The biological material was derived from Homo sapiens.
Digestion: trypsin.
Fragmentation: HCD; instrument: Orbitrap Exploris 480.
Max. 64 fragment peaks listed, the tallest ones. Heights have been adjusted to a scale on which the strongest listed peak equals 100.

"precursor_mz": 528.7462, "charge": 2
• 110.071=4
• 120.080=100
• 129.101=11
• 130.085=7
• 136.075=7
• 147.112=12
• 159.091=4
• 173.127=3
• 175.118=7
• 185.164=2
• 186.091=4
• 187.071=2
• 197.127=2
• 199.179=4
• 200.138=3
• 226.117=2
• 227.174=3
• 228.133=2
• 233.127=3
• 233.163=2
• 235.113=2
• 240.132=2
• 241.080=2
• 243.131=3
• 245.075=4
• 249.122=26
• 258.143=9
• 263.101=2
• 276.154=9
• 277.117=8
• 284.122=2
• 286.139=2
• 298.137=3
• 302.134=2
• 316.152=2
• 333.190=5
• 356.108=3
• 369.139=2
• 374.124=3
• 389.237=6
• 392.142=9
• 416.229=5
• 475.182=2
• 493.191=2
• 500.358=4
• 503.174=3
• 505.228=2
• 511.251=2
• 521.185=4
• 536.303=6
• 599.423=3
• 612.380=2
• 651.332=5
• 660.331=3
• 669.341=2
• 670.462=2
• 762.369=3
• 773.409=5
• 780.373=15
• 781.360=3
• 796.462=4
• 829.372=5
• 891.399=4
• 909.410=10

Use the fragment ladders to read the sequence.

Converting the precursor at m/z 528.7462 (2+) to neutral mass gives 1055.478 Da.

The y ions, taken from the C-terminus, build up from water plus a proton (19.018):
y1 147.112: +128.094 = K
y2 276.154: +129.042 = E
y3 389.237: +113.083 = L/I
y4 536.303: +147.066 = F
y5 651.332: +115.029 = D
y6 780.373: +129.041 = E
y7 909.410: +129.037 = E
Subtracting the last y ion from MH+: 147.08 = F

From a start of one proton (1.007), the b ions read from the N-terminal end:
b2 277.117: +276.110 = a gap, perhaps E + F
b4 521.185: +244.068 = a gap, perhaps D + E

Peptide matched to the spectrum: FEEDFIEK, computed mass 1055.481 Da. Telling L from I takes more than these masses.

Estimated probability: 0.99
Fragment annotation:
m/z 147.112: y(1)
m/z 276.154: y(2)
m/z 389.237: y(3)
m/z 536.303: y(4)
m/z 651.332: y(5)
m/z 780.373: y(6)
m/z 909.410: y(7)
m/z 277.117: b(2)
m/z 521.185: b(4)
m/z 129.101: y(1)-H2O
m/z 130.085: y(1)-NH3
m/z 258.143: y(2)-H2O
m/z 762.369: y(6)-H2O
m/z 891.399: y(7)-H2O
m/z 503.174: b(4)-H2O
m/z 249.122: a(2)
m/z 493.191: a(4)
m/z 243.131: internal IE
m/z 245.075: internal ED
m/z 263.101: internal DF
m/z 392.142: internal EDF
m/z 505.228: internal EDFI
m/z 120.080: Imm-F